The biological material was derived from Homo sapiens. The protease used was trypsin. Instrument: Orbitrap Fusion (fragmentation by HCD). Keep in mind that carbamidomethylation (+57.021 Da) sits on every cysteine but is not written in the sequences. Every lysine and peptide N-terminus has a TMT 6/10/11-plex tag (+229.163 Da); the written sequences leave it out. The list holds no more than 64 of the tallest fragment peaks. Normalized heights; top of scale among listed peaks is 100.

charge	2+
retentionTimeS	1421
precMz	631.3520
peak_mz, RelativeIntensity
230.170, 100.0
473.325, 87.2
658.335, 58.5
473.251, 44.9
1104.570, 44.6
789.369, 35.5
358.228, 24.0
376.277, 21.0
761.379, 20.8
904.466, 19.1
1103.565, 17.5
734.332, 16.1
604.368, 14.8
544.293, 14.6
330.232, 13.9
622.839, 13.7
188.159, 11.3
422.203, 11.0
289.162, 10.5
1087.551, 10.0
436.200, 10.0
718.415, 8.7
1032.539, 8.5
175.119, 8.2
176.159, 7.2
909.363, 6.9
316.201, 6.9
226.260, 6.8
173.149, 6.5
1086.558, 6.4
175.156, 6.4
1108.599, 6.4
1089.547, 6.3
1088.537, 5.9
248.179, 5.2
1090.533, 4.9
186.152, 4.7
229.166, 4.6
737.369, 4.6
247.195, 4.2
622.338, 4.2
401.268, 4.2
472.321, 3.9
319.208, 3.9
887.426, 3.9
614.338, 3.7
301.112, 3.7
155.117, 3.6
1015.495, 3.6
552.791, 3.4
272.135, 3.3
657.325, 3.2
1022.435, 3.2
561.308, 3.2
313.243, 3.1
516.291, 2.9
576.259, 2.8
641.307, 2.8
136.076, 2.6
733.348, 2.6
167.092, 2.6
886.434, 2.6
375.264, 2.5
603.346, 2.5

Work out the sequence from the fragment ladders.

The precursor ion at m/z 631.3520 carries charge 2+, so its neutral mass is 1260.689 Da.

y series, read from the C-terminus, beginning at water plus a proton (19.018):
y1 376.277: +357.259 = K(+229.16)
y2 473.325: +97.048 = P
y3 604.368: +131.043 = M
y4 718.415: +114.047 = N
y6 904.466: +186.051 = a gap consistent with A + D, or E + G
Subtracting the last y ion from MH+: 357.23 = Q with the terminal +229.16

The b series is read from the N-terminus and starts from a proton (1.007):
b1 358.228: +357.221 = Q with the terminal +229.16
b2 473.251: +115.023 = D
b3 544.293: +71.042 = A
b4 658.335: +114.042 = N
b5 789.369: +131.034 = M
b6 886.434: +97.065 = P
MH+ less water exceeds the last b ion by 357.25, corresponding to K(+229.16)

Peptide match QDANMPK; calc. mass 1260.690 Da.

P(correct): 99%
Fragment assignments: 230.170 = whole tag, 473.325 = y2, 658.335 = b4, 473.251 = b2, 789.369 = b5, 358.228 = b1, 376.277 = y1, 761.379 = a5, 904.466 = y6, 604.368 = y3, 544.293 = b3, 330.232 = a1, 622.839 = precursor-NH3^2, 718.415 = y4, 622.338 = precursor-H2O^2, 301.112 = internal DAN, 516.291 = a3, 641.307 = b4-NH3, 886.434 = b6